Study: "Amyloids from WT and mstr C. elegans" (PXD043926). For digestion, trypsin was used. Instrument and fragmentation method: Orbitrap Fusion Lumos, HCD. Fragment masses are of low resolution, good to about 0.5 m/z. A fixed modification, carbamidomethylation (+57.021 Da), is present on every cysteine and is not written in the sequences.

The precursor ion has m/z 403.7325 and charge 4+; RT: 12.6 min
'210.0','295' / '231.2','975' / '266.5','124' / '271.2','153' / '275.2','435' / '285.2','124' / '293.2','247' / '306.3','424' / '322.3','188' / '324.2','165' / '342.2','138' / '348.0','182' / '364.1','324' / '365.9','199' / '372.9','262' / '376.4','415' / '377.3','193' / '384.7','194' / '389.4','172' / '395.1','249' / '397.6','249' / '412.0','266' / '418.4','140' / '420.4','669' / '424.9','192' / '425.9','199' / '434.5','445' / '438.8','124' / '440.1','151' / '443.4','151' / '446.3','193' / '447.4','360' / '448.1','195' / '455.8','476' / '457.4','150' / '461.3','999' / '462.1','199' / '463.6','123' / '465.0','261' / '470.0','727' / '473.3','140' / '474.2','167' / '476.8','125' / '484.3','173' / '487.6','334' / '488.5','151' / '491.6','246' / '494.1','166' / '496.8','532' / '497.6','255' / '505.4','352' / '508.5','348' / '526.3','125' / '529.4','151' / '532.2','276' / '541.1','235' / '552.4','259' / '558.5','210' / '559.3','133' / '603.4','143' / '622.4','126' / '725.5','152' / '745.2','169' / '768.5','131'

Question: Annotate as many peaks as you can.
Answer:
y2 +HH	293.2
y3 +A	364.1
y4 +P	461.3
y4++	231.2
y5 +A	532.2
y6 +A	603.4
y8 +AA	745.2
b3 +KAA	271.2
b8	768.5
b9++ +V	434.5
b10++ +A	470.0
b11++ +A	505.4
b8++ or b13+++	384.7
y4 13C	462.1

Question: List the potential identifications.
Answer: KAAKAIANVAAAAPAHH
Probability: 99%
Next best: none in contention

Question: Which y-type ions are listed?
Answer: y2, y3, y4, y5, y6 and y8.

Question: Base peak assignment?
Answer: The signal at m/z 461.3 is annotated y4: the last 4 residues (PAHH), charge 1+.

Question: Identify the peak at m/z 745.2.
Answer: m/z 745.2 is y8: the last 8 residues (AAAAPAHH), charge 1+.

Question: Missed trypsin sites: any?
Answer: 2 skipped, after K1 and K4.